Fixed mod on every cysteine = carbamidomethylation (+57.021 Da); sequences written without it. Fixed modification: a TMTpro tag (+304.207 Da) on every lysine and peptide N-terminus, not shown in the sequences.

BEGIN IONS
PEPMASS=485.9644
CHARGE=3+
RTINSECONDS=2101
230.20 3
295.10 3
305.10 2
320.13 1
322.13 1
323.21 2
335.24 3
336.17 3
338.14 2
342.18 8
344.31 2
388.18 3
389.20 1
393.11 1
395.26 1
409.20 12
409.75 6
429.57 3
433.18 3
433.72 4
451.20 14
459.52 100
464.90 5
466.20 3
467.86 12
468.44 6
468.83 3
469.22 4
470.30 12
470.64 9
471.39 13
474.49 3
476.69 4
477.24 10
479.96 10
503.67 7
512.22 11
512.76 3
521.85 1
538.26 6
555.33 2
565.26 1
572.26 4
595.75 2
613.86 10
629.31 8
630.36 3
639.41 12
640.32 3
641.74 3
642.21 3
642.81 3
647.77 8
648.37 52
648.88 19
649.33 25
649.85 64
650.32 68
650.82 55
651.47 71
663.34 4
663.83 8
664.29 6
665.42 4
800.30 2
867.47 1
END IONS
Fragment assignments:
451.20 y(1)
538.26 y(2)
639.41 y(3)
867.47 y(5)
512.22 y(6)^2
433.18 b(1)
409.20 b(4)^2
459.52 b(5)^2
479.96 precursor-18^3
640.32 y(3) isotope
Call: QRVETSK
ID confidence: 0.99
Not ruled out: n/a
Error: +0.8 ppm
Bonds covered: 5 of 6
Neutral mass: 1454.871 Da
Residues the ladder does not order: V3-E4

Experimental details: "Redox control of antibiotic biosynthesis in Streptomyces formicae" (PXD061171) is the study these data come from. Species: Streptomyces formicae. Experimental condition: material: whole-cell biomass; medium: SFM agar; time: 5 days growth. The peptides come from proteins digested with trypsin. The peptide ions were fragmented by CID; the mass spectrometer was Orbitrap Eclipse. MS2 resolution: low (0.5 m/z tolerance).